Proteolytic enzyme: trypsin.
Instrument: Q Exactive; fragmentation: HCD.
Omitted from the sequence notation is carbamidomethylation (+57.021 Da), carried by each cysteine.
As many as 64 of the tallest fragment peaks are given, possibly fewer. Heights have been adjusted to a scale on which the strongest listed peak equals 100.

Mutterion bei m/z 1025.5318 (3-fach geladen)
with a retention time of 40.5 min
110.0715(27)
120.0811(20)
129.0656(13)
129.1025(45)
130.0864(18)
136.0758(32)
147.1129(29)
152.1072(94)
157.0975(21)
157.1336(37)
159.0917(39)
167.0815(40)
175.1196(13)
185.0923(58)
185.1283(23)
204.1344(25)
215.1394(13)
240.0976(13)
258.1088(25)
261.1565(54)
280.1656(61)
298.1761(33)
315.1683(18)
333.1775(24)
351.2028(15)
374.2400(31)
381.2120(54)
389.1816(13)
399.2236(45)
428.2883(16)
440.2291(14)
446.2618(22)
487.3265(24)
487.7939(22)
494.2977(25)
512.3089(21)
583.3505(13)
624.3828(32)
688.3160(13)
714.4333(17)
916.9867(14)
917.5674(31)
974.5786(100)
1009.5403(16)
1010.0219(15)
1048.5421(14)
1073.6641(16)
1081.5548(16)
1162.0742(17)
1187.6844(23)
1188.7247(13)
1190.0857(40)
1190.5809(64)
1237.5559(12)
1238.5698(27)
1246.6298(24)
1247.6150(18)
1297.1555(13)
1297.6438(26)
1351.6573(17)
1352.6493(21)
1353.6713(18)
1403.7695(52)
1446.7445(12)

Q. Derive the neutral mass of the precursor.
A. 3073.574 Da = 3 × (m/z − 1.00728).

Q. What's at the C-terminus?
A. Lysine, symbol K.

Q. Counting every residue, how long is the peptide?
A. The peptide has 29 residues.

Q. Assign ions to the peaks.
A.
| m/z | ion |
|---|---|
| 147.1129 | y1 |
| 261.1565 | y2 |
| 374.2400 | y3 |
| 487.3265 | y4 |
| 624.3828 | y5 |
| 917.5674 | y7 |
| 974.5786 | y8 |
| 487.7939 | y8(2+) |
| 1073.6641 | y9 |
| 1187.6844 | y10 |
| 1403.7695 | y12 |
| 1009.5403 | y18(2+) |
| 1081.5548 | y20(2+) |
| 1190.0857 | y22(2+) |
| 1246.6298 | y23(2+) |
| 1297.1555 | y24(2+) |
| 1353.6713 | y25(2+) |
| 185.1283 | b2 |
| 583.3505 | b6 |
| 129.1025 | y1-H2O |
| 130.0864 | y1-NH3 |
| 351.2028 | b4-H2O |
| 157.1336 | a2 |
| 157.0975 | int. VG |
| 167.0815 | int. PS-H2O |
| 185.0923 | int. PS |
| 215.1394 | int. LT |
| 280.1656 | int. PSL-H2O |
| 298.1761 | int. PSL |
| 315.1683 | int. NSI |
| 399.2236 | int. PSLT |
| 512.3089 | int. PSLTL |
| 110.0715 | immonium H |
| 159.0917 | immonium W |
| 1190.5809 | y22(2+)+i |

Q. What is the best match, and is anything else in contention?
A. LAPSLTLGCGSWGGNSISENVGPK[+68.0262]HLINK
Certainty: very high, 99%

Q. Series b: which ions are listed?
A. b2 and b6.